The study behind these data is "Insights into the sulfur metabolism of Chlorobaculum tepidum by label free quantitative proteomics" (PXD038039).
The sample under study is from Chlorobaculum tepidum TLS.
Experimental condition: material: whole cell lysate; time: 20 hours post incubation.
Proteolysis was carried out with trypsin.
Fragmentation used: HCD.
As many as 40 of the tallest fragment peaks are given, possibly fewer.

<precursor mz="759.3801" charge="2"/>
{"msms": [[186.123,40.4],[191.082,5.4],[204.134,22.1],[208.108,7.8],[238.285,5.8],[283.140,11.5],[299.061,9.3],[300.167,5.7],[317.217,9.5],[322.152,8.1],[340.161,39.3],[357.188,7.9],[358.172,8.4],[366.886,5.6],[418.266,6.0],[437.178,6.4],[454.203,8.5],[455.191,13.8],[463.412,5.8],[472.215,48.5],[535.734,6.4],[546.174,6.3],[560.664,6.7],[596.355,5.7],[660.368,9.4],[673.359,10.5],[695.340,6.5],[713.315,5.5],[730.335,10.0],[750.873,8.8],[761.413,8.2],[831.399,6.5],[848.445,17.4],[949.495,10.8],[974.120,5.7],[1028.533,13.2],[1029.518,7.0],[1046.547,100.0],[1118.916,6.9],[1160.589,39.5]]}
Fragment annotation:
| m/z | ion |
|---|---|
| 1046.547 | y10 |
| 472.215 | b5 |
| 186.123 | y2-H2O |
| 1160.589 | y11 |
| 340.161 | b4-H2O |
| 204.134 | y2 |
| 848.445 | y8 |
| 455.191 | b5-NH3 |
| 1028.533 | y10-H2O |
| 949.495 | y9 |
| 673.359 | y13^2+ |
| 317.217 | y3 |
| 660.368 | y6 |
| 750.873 | prec-NH3^2+ |
| 454.203 | b5-H2O |
| 358.172 | b4 |
| 761.413 | y7 |
| 1029.518 | y10-NH3 |
| 418.266 | y4 |
| 300.167 | internal GKN |
Assignment: GDGKNPTSTNQTLGK
How sure: 0.99
Elemental formula: C61H104N20O25; Monoisotopic mass: 1516.7481 Da; Mass error: -1.6 ppm; Share of listed intensity explained: 75%; Bond coverage: 10 of 14; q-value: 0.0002; Source protein: Porin domain-containing protein (CT0893, Q8KE01); Location: 101-115; Protein's organism: Chlorobaculum tepidum; Specificity: one end was not made by the enzyme; Stretches of unproven order: G1-D2, G3-K4, N10-Q11, G14-K15